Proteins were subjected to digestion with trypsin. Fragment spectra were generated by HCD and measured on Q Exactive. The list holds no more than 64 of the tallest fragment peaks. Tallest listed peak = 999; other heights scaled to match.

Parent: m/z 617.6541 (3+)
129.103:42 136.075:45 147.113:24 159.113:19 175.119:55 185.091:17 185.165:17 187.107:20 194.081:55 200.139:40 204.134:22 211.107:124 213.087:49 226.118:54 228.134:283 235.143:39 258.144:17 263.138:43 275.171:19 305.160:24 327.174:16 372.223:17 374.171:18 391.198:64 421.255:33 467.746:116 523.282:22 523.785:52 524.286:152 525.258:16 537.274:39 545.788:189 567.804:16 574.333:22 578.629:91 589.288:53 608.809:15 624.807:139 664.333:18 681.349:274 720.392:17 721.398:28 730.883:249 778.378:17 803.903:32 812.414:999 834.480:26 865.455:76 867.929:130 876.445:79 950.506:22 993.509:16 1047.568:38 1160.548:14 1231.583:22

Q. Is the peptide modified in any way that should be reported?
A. Negative.

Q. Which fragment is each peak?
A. 136.08 immonium Y, 175.12 y1, 200.14 a2, 211.11 b2-NH3, 228.13 b2, 235.14 int(YV-CO), 263.14 int(YV), 305.16 y2-NH3, 374.17 b3-NH3, 391.20 b3, 421.26 y3, 467.75 y7²⁺, 525.26 y8²⁺, 589.29 y9²⁺, 624.81 y10²⁺, 681.35 y11²⁺, 730.88 y12²⁺, 778.38 y6, 803.90 y13-NH3²⁺, 812.41 y13²⁺, 867.93 y14-NH3²⁺, 876.45 y14²⁺, 1160.55 y9-NH3, 1231.58 y10-NH3

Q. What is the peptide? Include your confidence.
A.
  VQYVLAQDRNNEVFR, 99%

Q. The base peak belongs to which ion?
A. m/z 812.414 corresponds to y13²⁺, i.e. the last 13 residues (YVLAQDRNNEVFR), charge 2+.